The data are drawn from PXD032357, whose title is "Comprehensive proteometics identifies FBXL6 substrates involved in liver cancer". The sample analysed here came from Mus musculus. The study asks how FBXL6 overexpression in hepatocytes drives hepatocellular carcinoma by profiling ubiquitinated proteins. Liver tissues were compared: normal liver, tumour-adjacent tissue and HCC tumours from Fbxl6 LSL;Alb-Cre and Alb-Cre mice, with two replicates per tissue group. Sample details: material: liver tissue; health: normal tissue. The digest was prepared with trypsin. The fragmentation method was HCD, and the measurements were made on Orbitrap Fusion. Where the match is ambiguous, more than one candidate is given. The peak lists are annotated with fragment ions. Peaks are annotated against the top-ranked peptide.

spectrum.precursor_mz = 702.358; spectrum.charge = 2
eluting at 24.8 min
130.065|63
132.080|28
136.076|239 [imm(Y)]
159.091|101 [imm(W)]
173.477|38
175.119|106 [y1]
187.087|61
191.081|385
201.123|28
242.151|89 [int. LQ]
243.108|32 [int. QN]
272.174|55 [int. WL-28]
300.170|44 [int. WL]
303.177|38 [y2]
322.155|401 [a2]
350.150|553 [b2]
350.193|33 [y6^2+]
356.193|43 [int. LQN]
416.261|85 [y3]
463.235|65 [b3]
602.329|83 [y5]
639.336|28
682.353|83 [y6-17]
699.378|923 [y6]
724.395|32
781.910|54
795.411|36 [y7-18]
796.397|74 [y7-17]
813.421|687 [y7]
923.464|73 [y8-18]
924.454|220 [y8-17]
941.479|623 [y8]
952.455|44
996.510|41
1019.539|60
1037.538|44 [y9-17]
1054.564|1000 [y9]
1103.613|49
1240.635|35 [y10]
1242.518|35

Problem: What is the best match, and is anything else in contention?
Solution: YWLQNPGELQR
Reliability: 0.99

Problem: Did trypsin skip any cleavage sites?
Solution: It has none.

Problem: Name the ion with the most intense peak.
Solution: The peak at m/z 1054.564 belongs to y9, i.e. the last 9 residues (LQNPGELQR), charge 1+.